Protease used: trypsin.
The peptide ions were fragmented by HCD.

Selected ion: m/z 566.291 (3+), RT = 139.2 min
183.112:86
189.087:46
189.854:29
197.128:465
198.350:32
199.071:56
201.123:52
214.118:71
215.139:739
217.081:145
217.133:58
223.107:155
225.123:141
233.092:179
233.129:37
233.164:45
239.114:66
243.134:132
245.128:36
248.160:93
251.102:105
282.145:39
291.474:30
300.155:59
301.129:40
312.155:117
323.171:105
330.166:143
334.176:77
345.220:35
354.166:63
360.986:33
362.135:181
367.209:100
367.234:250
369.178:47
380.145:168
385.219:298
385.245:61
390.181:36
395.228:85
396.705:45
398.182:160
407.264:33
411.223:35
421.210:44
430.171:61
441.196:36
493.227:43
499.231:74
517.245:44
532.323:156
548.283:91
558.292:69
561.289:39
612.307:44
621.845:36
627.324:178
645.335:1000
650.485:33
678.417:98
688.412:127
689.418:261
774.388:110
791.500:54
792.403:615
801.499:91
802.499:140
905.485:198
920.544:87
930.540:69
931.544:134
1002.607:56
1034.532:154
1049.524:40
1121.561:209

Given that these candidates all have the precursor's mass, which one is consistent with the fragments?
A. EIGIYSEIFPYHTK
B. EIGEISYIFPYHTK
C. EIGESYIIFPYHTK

Answer: A
The matched b and y ions number 13 for A, 10 for B and 10 for C.

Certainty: 99%
Labelled peaks: y_5 (645.34); a_2 (215.14); y_6 (792.40); y_3 (385.22); y_9 (1121.56); y_7 (905.49); internal YSE-H2O (362.14); internal YS-H2O (233.09); y_5-H2O (627.32); internal YSE (380.15); internal PYH (398.18); internal YS-CO (223.11); y_8 (1034.53); internal SE (217.08); b_2-H2O (225.12); b_2 (243.13); y_6-H2O (774.39); internal YS (251.10); y_5++ (323.17); y_3-H2O (367.21); y_2 (248.16); y_4 (548.28); b_4-H2O (395.23); internal GIY (334.18); internal PYHT (499.23); b_5-H2O (558.29); internal HT (239.11); b_3 (300.16); internal FP-CO (217.13); internal SE-H2O (199.07); internal SE-CO (189.09); y_6++ (396.71); internal GIYS (421.21); internal IYSE (493.23); internal YH (301.13); y_9++ (561.29); b_3-H2O (282.15); internal FP (245.13)
Apparently also in the isolation window: VTEIGVPFLR, 2+, precursor 565.83. Ions: b_2 (201.12); b_3 (330.17); y_4 (532.32); y_6 (688.41); y_7 (801.50); y_8 (930.54)